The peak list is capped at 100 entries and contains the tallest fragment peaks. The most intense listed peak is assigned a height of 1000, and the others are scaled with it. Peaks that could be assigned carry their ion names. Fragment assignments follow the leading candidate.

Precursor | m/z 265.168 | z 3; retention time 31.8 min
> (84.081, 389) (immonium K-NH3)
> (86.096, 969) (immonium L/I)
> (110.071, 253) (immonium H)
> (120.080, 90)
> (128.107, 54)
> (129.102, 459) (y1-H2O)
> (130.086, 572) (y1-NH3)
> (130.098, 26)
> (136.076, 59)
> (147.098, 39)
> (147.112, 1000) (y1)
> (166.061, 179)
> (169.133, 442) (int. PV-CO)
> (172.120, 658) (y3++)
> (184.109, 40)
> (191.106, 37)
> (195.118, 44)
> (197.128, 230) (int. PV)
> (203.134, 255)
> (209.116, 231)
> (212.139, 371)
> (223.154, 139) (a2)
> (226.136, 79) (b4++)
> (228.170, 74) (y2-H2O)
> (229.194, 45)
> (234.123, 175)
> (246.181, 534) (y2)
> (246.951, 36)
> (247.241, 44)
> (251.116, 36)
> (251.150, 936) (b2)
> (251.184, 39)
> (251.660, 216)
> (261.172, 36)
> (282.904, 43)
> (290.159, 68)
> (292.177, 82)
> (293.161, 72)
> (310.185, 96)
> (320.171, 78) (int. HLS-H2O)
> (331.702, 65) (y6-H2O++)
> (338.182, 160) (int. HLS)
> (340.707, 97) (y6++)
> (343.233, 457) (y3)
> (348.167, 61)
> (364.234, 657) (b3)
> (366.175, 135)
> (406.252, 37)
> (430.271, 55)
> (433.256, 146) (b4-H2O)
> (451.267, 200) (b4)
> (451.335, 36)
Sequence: LHLSPVK [99%]
Formula: C37H64N10O9
Intensity explained: 76%
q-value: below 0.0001
Neutral mass: 792.482 Da
Stretches of unproven order: none

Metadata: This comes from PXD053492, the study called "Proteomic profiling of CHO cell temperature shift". This one is from Cricetulus griseus. Sample details: strain: CHO-K1 (monoclonal antibody producing); material: cells; medium: SFM-II; treatment: temperature shift to 31 °C. Proteolysis: trypsin. The mass spectrometer used was Orbitrap Eclipse, with HCD as the fragmentation method.